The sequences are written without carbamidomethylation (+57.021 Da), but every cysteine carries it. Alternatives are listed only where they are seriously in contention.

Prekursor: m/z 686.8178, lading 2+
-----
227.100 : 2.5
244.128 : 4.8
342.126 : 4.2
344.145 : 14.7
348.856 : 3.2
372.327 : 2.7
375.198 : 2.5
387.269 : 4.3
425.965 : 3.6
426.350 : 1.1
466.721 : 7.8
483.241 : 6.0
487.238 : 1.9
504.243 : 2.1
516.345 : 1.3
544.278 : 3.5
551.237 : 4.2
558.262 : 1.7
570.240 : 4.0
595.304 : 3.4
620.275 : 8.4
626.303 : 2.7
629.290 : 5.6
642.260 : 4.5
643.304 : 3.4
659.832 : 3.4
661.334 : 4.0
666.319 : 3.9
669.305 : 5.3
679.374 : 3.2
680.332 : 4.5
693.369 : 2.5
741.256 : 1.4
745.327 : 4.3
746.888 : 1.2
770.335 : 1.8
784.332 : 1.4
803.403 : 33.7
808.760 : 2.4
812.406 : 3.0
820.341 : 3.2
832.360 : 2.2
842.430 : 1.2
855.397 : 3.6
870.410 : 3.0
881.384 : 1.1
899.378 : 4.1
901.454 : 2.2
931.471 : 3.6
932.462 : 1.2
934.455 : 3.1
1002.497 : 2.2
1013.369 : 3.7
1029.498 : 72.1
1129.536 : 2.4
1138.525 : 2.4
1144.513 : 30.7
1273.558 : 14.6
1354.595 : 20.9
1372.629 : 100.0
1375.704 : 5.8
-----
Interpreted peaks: [(1372.63, "prec"), (1029.50, "y9"), (803.40, "y7"), (1144.51, "y10"), (344.15, "b3"), (1273.56, "y11"), (466.72, "y8^2+"), (570.24, "b5"), (375.20, "y3"), (504.24, "y4")]
Top candidate: VEDPEGNKEEAR - 0.99
Formula: C55H89N17O24 | Explained intensity: 61% | From protein: Filamin-B (Flnb, Q80X90) | Cleavage: one end was not made by the enzyme | Residues the ladder does not order: G6-K8, E10-R12

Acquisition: The material is from Mus musculus. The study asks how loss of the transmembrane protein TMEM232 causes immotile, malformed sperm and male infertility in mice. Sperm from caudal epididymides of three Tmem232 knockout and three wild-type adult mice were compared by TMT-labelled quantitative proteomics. Recorded for this sample: material: sperm from caudal epididymis; time: 8 weeks old; multiplexed genotypes: Tmem232 knockout and wild type. The proteins were cleaved with trypsin. Acquisition was done on timsTOF Pro. The software merged each recognised isotope cluster into one peak at charge 1.